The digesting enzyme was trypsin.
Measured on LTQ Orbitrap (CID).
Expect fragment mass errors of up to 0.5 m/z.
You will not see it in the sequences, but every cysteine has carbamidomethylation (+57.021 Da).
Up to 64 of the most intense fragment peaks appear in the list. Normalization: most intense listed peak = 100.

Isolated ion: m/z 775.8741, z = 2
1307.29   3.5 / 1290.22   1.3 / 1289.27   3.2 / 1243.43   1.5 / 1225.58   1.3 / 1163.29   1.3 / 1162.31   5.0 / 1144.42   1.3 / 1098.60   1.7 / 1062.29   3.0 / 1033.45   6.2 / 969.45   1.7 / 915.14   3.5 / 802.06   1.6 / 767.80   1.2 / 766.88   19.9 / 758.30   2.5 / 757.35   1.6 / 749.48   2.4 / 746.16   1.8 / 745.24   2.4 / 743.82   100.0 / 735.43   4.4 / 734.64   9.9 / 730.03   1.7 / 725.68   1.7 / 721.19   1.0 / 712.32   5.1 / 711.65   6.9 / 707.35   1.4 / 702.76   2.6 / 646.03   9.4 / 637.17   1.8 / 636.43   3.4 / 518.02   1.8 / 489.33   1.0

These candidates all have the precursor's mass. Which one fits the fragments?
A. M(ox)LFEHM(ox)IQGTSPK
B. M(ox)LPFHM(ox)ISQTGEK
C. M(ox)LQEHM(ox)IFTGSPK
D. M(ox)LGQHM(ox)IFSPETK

M(ox)LQEHM(ox)IFTGSPK, listed as C. Per candidate, the matched b and y ions number 7 for A, 3 for B, 13 for C and 4 for D.

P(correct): 0.99
Ions assigned: {"646.03": "y11^2", "749.48": "y7", "766.88": "prec-H2O^2", "915.14": "b7", "1033.45": "y9", "1062.29": "b8", "1162.31": "y10", "1289.27": "b11-H2O", "1290.22": "b11-H2O 13C", "1307.29": "b11"}